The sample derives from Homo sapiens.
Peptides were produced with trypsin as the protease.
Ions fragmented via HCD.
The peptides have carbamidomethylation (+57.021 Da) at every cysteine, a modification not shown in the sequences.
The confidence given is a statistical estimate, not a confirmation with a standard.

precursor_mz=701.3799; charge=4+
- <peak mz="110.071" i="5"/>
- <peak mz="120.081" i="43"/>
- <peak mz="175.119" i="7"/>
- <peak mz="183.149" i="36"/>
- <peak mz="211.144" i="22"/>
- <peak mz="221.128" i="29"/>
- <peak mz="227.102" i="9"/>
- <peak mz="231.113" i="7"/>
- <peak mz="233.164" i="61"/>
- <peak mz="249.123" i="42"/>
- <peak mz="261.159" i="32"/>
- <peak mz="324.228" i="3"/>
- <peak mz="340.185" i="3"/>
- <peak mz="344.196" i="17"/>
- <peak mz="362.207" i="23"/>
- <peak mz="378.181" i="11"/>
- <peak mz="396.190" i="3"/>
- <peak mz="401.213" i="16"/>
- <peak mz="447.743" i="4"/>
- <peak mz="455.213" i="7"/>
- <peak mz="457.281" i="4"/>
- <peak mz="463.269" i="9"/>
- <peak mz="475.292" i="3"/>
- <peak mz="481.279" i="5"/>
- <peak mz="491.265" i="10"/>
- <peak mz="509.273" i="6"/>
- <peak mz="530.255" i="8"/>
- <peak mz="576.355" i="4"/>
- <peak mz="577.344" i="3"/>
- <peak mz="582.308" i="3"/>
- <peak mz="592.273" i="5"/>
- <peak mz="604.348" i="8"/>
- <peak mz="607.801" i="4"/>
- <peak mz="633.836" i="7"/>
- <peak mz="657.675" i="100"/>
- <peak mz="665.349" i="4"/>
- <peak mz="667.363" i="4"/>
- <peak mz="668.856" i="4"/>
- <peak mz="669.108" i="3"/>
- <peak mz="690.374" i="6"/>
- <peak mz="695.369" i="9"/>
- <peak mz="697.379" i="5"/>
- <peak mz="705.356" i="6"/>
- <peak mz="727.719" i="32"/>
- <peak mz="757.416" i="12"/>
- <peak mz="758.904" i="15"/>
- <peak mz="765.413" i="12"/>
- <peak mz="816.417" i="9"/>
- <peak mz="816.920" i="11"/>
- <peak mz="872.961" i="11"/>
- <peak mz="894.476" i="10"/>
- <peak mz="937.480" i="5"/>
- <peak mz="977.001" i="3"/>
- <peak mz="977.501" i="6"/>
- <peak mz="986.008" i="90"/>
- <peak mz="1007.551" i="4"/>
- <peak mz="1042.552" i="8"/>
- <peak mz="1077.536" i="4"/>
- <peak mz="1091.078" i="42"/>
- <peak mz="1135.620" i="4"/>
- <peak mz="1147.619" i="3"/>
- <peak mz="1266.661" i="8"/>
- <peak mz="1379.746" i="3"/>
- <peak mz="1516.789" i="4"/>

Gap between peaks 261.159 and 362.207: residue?
The two peaks differ by 101.048; this matches threonine (T), residue mass 101.048.

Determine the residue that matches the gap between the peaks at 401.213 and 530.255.
The gap amounts to 129.042; the matching residue is glutamate (E) at residue mass 129.043.

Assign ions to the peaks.
175.119 is y(1) +R | 401.213 is y(3) +PE | 530.255 is y(4) +E | 757.416 is y(6) +VK | 894.476 is y(7) +H | 447.743 is y(7)++ | 1135.620 is y(9) +QL | 1266.661 is y(10) +M | 633.836 is y(10)++ | 1379.746 is y(11) +I | 690.374 is y(11)++ | 1516.789 is y(12) +H | 758.904 is y(12)++ | 816.417 is y(13)++ +D | 872.961 is y(14)++ +I | 582.308 is y(14)+++ | 937.480 is y(15)++ +E | 986.008 is y(16)++ +P | 657.675 is y(16)+++ | 1042.552 is y(17)++ +L | 695.369 is y(17)+++ | 1091.078 is y(18)++ +P | 727.719 is y(18)+++ | 1147.619 is y(19)++ +L | 765.413 is y(19)+++ | 261.159 is b(2) +LF | 362.207 is b(3) +T | 509.273 is b(4) +F | 977.001 is y(16)-H2O++ | 977.501 is y(16)-NH3++ | 344.196 is b(3)-H2O | 491.265 is b(4)-H2O | 604.348 is b(5)-H2O | 233.164 is a(2) | 481.279 is a(4) | 183.149 is internal-LP-CO | 211.144 is internal-LP | 221.128 is internal-FT-CO | 227.102 is internal-PE | 231.113 is internal-FT-H2O | 249.123 is internal-FT | 324.228 is internal-LPL | 340.185 is internal-LPE | 378.181 is internal-FTF-H2O | 396.190 is internal-FTF | 455.213 is internal-PEID | 592.273 is internal-PEIDH | 665.349 is internal-PLPEID | 705.356 is internal-PEIDHI | 110.071 is H immonium | 120.081 is F immonium | 816.920 is y(13)++ M+1

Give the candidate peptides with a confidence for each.
LFTFLPLPEIDHIMQLHVKEPER
Confidence: firm, 99%